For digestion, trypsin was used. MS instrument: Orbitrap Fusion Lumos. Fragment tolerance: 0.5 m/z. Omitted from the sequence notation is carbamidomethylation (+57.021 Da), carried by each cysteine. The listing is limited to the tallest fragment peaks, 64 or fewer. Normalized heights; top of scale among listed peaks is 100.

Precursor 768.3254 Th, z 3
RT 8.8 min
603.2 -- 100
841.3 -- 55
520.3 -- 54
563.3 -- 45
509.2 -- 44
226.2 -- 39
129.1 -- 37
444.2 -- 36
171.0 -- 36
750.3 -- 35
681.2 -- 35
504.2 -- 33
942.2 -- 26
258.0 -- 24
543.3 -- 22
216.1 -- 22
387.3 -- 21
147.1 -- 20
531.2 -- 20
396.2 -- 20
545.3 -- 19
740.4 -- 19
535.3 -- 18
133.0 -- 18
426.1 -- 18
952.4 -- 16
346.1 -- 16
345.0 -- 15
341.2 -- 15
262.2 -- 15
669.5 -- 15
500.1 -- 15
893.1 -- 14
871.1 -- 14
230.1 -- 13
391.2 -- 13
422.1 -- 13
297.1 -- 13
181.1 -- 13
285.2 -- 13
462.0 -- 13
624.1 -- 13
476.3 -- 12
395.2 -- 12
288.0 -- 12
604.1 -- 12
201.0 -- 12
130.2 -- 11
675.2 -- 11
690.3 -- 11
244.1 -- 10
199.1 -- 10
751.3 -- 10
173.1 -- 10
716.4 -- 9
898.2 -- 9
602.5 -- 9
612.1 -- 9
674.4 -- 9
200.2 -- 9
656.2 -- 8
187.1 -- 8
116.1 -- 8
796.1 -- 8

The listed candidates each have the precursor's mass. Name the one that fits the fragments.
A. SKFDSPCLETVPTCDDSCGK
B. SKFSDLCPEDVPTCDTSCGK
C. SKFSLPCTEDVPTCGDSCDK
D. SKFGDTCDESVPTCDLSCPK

The answer is C. Matching the b and y ions to the spectrum gives 8 for A, 3 for B, 14 for C and 8 for D.

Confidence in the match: 0.99
Matched peaks: {"147.1": "y1", "262.2": "y2", "422.1": "y3", "509.2": "y4", "624.1": "y5", "681.2": "y6", "341.2": "y6 2+", "841.3": "y7", "942.2": "y8", "520.3": "y9 2+", "871.1": "y15 2+", "216.1": "b2", "563.3": "b5", "898.2": "b16 2+", "129.1": "y1-H2O", "244.1": "y2-H2O", "199.1": "b2-NH3", "346.1": "b3-NH3", "545.3": "b5-H2O", "535.3": "a5"}